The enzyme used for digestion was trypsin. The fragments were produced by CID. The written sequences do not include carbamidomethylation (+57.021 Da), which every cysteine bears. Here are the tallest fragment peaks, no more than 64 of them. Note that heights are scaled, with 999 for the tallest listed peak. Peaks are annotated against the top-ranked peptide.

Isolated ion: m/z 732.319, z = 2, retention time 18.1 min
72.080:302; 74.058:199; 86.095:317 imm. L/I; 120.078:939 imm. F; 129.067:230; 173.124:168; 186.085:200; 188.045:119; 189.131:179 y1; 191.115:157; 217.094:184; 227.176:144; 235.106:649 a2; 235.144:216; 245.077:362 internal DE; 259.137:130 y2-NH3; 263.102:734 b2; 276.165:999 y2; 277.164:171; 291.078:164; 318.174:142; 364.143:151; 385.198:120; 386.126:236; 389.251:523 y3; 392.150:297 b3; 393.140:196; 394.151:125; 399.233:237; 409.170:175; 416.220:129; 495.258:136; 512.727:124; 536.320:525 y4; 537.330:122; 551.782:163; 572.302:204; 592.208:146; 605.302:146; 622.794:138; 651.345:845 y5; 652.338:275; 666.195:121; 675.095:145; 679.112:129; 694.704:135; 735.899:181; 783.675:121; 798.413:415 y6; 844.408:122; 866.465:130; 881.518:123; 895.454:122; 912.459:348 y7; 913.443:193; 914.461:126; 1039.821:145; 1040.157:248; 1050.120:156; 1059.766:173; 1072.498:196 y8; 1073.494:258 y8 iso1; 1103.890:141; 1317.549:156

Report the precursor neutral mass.
(m/z − 1.00728) × 2 = 1462.623 Da.

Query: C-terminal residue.
Arginine, i.e. R.

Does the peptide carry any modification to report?
Yes, methylation on R11.

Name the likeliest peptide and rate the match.
1. FDECNFDFISR[+14.0157] - very likely, 90%

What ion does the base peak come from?
Assignment for m/z 276.165: y2, i.e. the last 2 residues (SR), charge 1+.